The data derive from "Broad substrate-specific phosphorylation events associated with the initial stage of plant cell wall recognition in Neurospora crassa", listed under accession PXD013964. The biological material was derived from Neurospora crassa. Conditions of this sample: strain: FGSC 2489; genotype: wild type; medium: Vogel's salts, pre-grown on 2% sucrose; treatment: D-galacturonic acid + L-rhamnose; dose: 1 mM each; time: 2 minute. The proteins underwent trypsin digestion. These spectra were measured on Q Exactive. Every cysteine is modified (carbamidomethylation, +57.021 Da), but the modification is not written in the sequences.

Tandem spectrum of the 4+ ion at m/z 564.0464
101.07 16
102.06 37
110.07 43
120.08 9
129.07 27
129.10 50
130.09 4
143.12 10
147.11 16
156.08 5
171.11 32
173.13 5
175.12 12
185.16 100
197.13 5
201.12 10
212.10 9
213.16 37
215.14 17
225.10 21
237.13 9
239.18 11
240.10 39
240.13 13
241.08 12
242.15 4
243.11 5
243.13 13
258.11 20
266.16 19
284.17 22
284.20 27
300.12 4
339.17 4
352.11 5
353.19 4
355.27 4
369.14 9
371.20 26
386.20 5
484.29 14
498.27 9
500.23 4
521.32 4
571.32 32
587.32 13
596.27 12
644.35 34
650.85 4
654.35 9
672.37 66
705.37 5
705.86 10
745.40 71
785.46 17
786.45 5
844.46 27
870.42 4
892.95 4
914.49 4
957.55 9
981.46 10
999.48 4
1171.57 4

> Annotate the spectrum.
imm Q	101.07
imm E	102.06
imm H	110.07
y1-H2O	129.10
y1-NH3	130.09
y1	147.11
a2	185.16
b2	213.16
y2-H2O	266.16
y2	284.17
y3-H2O	353.19
y3	371.20
int. QKE	386.20
y4	484.29
int. LEQE	500.23
y5	571.32
y6-H2O	654.35
y6	672.37
y12-H2O²⁺	705.37
y12-NH3²⁺	705.86
y7	785.46
y8	914.49

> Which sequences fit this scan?
VLEQENLQKEQEITSLSHK [confident, 99%]